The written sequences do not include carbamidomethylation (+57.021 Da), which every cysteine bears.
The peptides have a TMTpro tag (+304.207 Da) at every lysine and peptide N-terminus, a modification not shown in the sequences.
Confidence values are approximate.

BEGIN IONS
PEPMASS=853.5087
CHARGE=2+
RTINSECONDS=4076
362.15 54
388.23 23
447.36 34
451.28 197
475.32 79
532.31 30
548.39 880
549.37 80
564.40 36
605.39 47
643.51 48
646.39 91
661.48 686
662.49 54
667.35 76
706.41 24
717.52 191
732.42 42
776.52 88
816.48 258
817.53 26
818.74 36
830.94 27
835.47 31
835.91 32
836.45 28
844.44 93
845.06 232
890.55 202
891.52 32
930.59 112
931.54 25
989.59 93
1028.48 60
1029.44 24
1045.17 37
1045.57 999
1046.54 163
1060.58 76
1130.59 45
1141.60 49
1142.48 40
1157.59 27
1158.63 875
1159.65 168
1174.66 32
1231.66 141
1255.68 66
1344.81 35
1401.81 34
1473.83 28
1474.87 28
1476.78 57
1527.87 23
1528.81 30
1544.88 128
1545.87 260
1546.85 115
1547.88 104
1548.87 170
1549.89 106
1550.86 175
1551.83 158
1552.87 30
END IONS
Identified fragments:
b1	362.15
a2	447.36
y1	451.28
b2	475.32
b3	532.31
y2	548.39
y2 iso1	549.37
y3-H2O	643.51
b4	646.39
y3	661.48
y3 iso1	662.49
b5	717.52
y4	776.52
b6	816.48
b6 iso1	817.53
parent-H2O^2+	844.44
y5	890.55
y5 iso1	891.52
b7	930.59
b7 iso1	931.54
y6	989.59
b8-NH3	1028.48
b8-NH3 iso1	1029.44
b8	1045.57
b8 iso1	1046.54
y7	1060.58
b9-NH3	1141.60
b9-NH3 iso1	1142.48
y8-NH3	1157.59
b9	1158.63
b9 iso1	1159.65
y8	1174.66
y9	1231.66
b10	1255.68
y10	1344.81
Top hit: GIGNAVNDLPK - almost certain
Source protein: Iron(III) dicitrate transport system, periplasmic iron-binding protein FecB (KY5_3421, A0A291Q9R6) | Organism: Streptomyces formicae

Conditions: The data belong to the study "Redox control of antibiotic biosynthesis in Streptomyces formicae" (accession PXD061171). The biological source of the sample is Streptomyces formicae. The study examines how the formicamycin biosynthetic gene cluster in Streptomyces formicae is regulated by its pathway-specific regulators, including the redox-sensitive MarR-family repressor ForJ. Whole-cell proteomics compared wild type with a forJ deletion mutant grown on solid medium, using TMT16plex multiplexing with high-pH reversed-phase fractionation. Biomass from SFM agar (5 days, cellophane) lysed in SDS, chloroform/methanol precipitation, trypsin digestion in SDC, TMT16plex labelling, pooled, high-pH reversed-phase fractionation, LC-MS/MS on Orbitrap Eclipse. Conditions of this sample: material: whole-cell biomass; medium: SFM agar; time: 5 days growth. Digestion: trypsin. Run on Orbitrap Eclipse, fragmented with CID. Fragments were measured at unit resolution, so match them within 0.5 m/z.